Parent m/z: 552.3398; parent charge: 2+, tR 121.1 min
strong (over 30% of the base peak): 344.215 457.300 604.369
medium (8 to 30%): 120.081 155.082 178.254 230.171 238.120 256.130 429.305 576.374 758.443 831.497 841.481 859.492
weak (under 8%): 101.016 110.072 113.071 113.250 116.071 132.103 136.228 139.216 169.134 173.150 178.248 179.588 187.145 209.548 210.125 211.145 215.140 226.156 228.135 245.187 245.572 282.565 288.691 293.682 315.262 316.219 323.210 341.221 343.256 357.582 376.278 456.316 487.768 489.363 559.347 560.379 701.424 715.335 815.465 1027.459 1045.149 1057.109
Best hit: (tmt)-NLFPGTIL - 99%
Elemental formula: C50[13C]4H87N10[15N]O13; Calculated mass: 1102.6589 Da; Explained intensity: 82%; Cleavages seen: 7 of 7; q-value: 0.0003; Neutral mass: 1102.665 Da
Peak labels: 132.103: y1, 245.187: y2, 344.215: b1, 457.300: b2, 604.369: b3, 701.424: b4, 758.443: b5, 859.492: b6, 841.481: b6-H2O, 316.219: a1, 429.305: a2, 576.374: a3, 831.497: a6, 155.082: PG internal, 187.145: TI-CO internal, 215.140: TI internal, 238.120: PGT-H2O internal, 256.130: PGT internal, 120.081: imm F, 230.171: cleaved tag

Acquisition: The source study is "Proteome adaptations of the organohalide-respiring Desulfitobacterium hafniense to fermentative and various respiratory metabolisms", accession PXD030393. The sample material stems from Desulfitobacterium hafniense DCB-2. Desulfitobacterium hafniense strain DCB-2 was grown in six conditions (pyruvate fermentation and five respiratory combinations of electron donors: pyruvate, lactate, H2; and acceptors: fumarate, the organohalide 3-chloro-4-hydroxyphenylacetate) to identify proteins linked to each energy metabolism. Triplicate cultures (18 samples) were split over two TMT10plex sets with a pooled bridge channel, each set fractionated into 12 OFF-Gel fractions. Protease used: trypsin. Instrument: Orbitrap Fusion Lumos (fragmentation by HCD).